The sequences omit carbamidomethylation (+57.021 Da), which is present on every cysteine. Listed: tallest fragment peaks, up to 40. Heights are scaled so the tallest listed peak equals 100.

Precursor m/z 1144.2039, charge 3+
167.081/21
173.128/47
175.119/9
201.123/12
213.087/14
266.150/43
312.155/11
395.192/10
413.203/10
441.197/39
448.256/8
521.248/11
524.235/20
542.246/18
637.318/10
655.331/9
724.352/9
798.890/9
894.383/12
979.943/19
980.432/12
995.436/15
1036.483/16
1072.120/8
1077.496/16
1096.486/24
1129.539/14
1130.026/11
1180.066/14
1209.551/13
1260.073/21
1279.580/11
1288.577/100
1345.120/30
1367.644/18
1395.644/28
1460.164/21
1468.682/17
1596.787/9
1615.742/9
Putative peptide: SLPS[+27.9949]VETLGCTSVICSDKTGTLTTNQMSVCR
Confidence: 85%
Could also be: nothing close
PTMs: formylation on S4 | Formula: C138H236N40O53S4 | Precursor mass error: +0.4 ppm | Matched intensity: 82% | Bonds covered: 20 of 30 | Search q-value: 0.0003 | Observed mass: 3429.590 Da
Peak annotations: 173.13 is a2 | 175.12 is y1 | 201.12 is b2 | 213.09 is int PS[+27.9949] | 312.16 is int PS[+27.9949]V | 395.19 is b4-H2O | 413.20 is b4 | 441.20 is int PS[+27.9949]VE | 521.25 is y4 | 542.25 is int PS[+27.9949]VET | 655.33 is int PS[+27.9949]VETL | 724.35 is b7-H2O | 798.89 is y14^2 | 894.38 is y7 | 979.94 is y17^2 | 995.44 is y8 | 1036.48 is y18^2 | 1077.50 is y19-NH3^2 | 1096.49 is y9 | 1129.54 is y20^2 | 1180.07 is y21^2 | 1209.55 is y10 | 1260.07 is y22^2 | 1279.58 is y23-H2O^2 | 1288.58 is y23^2 | 1345.12 is y24^2 | 1367.64 is y12 | 1395.64 is y25^2 | 1460.16 is y26^2 | 1468.68 is y13 | 1596.79 is y14 | 1615.74 is y29^2

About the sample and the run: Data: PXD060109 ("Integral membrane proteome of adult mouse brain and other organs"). Taxon: Mus musculus. Recorded for this sample: genotype: wild type; material: heart; extract: integral membrane fraction (carbonate-extracted); time: adult. The protein sample was treated with trypsin for digestion.